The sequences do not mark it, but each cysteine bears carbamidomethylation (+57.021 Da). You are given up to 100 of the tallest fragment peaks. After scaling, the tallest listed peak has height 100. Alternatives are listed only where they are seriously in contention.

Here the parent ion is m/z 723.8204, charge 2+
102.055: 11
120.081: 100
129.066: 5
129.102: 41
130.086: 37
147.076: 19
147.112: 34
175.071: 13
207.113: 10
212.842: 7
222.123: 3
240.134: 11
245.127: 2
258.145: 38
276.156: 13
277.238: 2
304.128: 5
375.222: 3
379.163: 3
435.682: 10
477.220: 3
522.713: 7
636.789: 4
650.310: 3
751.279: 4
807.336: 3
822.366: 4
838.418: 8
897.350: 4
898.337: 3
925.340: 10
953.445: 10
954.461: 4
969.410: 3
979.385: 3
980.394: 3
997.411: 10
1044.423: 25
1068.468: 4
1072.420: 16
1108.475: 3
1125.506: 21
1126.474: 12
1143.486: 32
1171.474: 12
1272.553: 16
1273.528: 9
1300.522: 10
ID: SSFGDDRCFVEK
How sure: high, 99%
Intensity explained: 77%; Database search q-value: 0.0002; Source protein: propionyl-CoA carboxylase (SAMN04488557_1054, A0A1I7N249); Location: 208-219; Neutral mass: 1445.626 Da
Interpreted peaks: 147.112 [y1] | 276.156 [y2] | 375.222 [y3] | 838.418 [y6] | 953.445 [y7] | 477.220 [y7^2] | 1068.468 [y8] | 1125.506 [y9] | 1272.553 [y10] | 636.789 [y10^2] | 175.071 [b2] | 379.163 [b4] | 925.340 [b8] | 1072.420 [b9] | 1171.474 [b10] | 1300.522 [b11] | 129.102 [y1-H2O] | 130.086 [y1-NH3] | 258.145 [y2-H2O] | 1108.475 [y9-NH3] | 304.128 [b3-H2O] | 147.076 [a2] | 897.350 [a8] | 1143.486 [a10] | 102.055 [immonium E] | 120.081 [immonium F]

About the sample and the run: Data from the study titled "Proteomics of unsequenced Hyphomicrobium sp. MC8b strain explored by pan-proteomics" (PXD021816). Organism of origin: Hyphomicrobium sp. MC8b. Sample details: strain: MC8b; material: cells; medium: mineral minimal medium; time: exponential phase; genome: PRJEB40967. The protease used was trypsin. Acquired on Q Exactive HF.